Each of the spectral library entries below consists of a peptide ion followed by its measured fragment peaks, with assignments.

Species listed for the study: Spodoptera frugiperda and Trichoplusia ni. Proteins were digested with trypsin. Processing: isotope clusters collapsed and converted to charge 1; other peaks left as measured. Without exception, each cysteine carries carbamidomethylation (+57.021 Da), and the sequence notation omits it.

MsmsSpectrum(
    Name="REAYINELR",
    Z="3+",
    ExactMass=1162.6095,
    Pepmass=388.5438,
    mz_array=[120.081, 127.087, 129.055, 129.103, 130.086, 133.086, 136.065, 136.076, 145.097, 147.065, 147.113, 155.081, 157.108, 158.093, 173.092, 175.119, 177.112, 189.087, 197.129, 199.072, 199.108, 201.087, 216.098, 216.135, 217.082, 221.139, 223.064, 225.124, 226.119, 231.112, 233.165, 234.145, 239.148, 240.098, 241.131, 244.092, 249.123, 271.177, 277.119, 283.176, 284.124, 286.151, 288.204, 299.062, 327.201, 329.193, 340.155, 347.230, 348.155, 355.070, 357.188, 371.229, 399.239, 417.245, 425.263, 431.191, 456.319, 462.275, 475.232, 492.257, 494.296, 496.254, 503.238, 513.278, 514.263, 520.252, 531.290, 542.259, 561.342, 605.342, 623.341, 627.352, 633.339, 634.353, 644.371, 694.377, 748.388, 948.635],
    intensity_array=[7, 6, 2, 8, 5, 51, 1, 37, 1, 2, 8, 4, 1, 6, 2, 23, 20, 2, 2, 1, 1, 3, 2, 2, 1, 2, 5, 1, 2, 2, 4, 13, 2, 5, 2, 6, 3, 5, 3, 4, 10, 9, 31, 3, 4, 16, 1, 4, 2, 5, 49, 31, 2, 16, 1, 2, 1, 3, 4, 83, 6, 2, 1, 2, 24, 100, 64, 16, 3, 15, 4, 7, 6, 1, 9, 5, 1, 1],
    annotation=["", "", "", "", "", "", "", "imm Y", "", "", "", "", "y1-H2O", "y1-NH3", "internal EA-CO", "y1", "", "", "", "", "", "internal EA", "internal NE-CO", "", "", "", "", "", "", "", "", "", "", "", "", "internal NE", "", "y2-NH3", "", "", "", "b2", "y2", "", "", "a3", "", "", "", "", "b3", "", "y3-H2O", "y3", "", "", "", "", "", "a4", "", "", "", "y4-H2O", "y4-NH3", "b4", "y4", "", "", "a5", "", "y5-NH3", "b5", "", "y5", "", "", ""]
)
Estimated confidence: 0.99

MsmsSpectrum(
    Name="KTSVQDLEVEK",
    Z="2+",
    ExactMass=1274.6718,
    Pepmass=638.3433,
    mz_array=[121.860, 129.095, 129.103, 130.086, 141.436, 147.113, 169.133, 178.238, 194.491, 230.152, 258.144, 276.156, 341.218, 375.226, 430.304, 452.252, 499.769, 504.270, 535.777, 588.796, 602.192, 617.350, 620.831, 659.332, 843.412, 860.441, 901.462, 934.445, 959.492, 998.538, 1000.539, 1046.536, 1147.580],
    intensity_array=[4, 5, 81, 5, 5, 28, 7, 6, 5, 8, 11, 14, 41, 10, 8, 8, 13, 8, 7, 10, 7, 12, 9, 11, 8, 23, 27, 9, 8, 10, 12, 100, 78],
    annotation=["", "", "y1-H2O", "y1-NH3", "", "y1", "", "", "", "b2", "y2-H2O", "y2", "", "y3", "", "", "", "y4", "", "", "", "y5", "", "b6", "y7-NH3", "y7", "b8", "", "y8", "", "b9", "y9", "y10"]
)
Estimated confidence: 0.99

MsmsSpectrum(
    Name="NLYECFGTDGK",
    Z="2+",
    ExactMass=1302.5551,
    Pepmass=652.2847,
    mz_array=[129.101, 136.076, 141.102, 142.917, 149.043, 155.117, 157.844, 167.055, 175.118, 178.236, 183.112, 187.144, 192.101, 195.231, 197.038, 200.121, 200.140, 201.086, 204.134, 217.167, 225.042, 228.135, 237.123, 239.093, 247.108, 252.005, 259.352, 265.117, 293.110, 297.161, 299.060, 355.067, 356.068, 359.025, 388.632, 391.195, 420.482, 425.201, 426.209, 429.086, 430.090, 450.203, 477.227, 521.249, 539.294, 620.317, 624.294, 667.276, 667.788, 771.810, 784.179, 784.327, 788.827, 789.339, 817.367, 822.386, 845.358, 887.873, 895.358, 896.376, 913.374, 923.348, 937.418, 947.440, 1015.912, 1024.454, 1058.406, 1076.435, 1199.491, 1219.524, 1448.575, 1559.628, 1690.727],
    intensity_array=[3, 43, 3, 2, 3, 4, 2, 3, 11, 6, 4, 4, 12, 3, 2, 3, 58, 8, 4, 2, 3, 19, 19, 11, 5, 3, 2, 10, 4, 2, 3, 11, 15, 42, 2, 10, 4, 9, 16, 8, 18, 3, 12, 10, 3, 5, 10, 5, 4, 3, 3, 32, 6, 6, 3, 12, 14, 3, 10, 4, 48, 3, 8, 3, 2, 28, 3, 100, 15, 4, 8, 57, 23],
    annotation=["y1-H2O", "imm Y", "", "", "", "", "", "", "", "", "", "", "", "", "", "", "a2", "", "y2", "", "", "b2", "", "", "", "", "", "internal YE-CO", "internal YE", "", "", "", "", "", "", "b3", "", "", "", "", "", "", "y5", "", "", "", "y6", "", "", "", "", "y7", "", "", "", "", "", "", "y8-H2O", "", "y8", "", "", "", "", "", "y9-H2O", "y9", "", "", "", "", ""]
)
Estimated confidence: 0.99